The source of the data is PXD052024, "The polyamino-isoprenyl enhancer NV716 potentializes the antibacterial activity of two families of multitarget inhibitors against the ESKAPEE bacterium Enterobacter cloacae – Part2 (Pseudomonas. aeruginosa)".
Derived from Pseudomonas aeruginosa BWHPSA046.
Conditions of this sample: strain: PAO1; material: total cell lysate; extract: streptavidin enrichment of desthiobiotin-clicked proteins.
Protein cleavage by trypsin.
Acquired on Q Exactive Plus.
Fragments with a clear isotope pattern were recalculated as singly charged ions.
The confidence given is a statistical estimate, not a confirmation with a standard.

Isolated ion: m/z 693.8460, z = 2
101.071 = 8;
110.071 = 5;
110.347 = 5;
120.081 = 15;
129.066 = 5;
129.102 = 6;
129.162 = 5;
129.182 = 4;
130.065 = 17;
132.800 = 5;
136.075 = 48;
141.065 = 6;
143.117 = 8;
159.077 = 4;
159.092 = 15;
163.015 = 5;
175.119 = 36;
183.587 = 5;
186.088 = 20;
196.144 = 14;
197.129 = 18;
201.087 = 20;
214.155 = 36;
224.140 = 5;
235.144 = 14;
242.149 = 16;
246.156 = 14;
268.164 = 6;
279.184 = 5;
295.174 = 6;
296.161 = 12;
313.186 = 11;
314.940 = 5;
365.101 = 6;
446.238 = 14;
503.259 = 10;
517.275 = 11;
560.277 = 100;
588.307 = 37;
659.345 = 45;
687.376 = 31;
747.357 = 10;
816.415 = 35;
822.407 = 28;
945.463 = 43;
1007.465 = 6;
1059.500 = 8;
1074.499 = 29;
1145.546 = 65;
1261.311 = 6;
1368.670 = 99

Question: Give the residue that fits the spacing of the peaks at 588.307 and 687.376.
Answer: Here the gap is 99.069, a match for valine (V) with its residue mass of 99.068.

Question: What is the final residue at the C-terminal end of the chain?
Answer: Arginine (R)

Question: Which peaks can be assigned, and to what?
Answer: 175.119 y1 | 446.238 y4 | 517.275 y5 | 588.307 y6 | 687.376 y7 | 816.415 y8 | 945.463 y9 | 1074.499 y10 | 1145.546 y11 | 242.149 b2 | 313.186 b3 | 224.140 b2-H2O | 295.174 b3-H2O | 296.161 b3-NH3 | 101.071 a1 | 214.155 a2 | 201.087 internal-AE

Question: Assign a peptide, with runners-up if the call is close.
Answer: QLAEEEVAAAAER - 99%

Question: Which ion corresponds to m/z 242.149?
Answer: m/z 242.149 is assigned as b2, that is, the first 2 residues (QL), charge 1+.

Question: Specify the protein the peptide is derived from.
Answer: DUF2470 domain-containing protein (CAZ10_21385, A0A0C7CZM7), residues 93 to 105 (not unique: other genes encoding it, 6).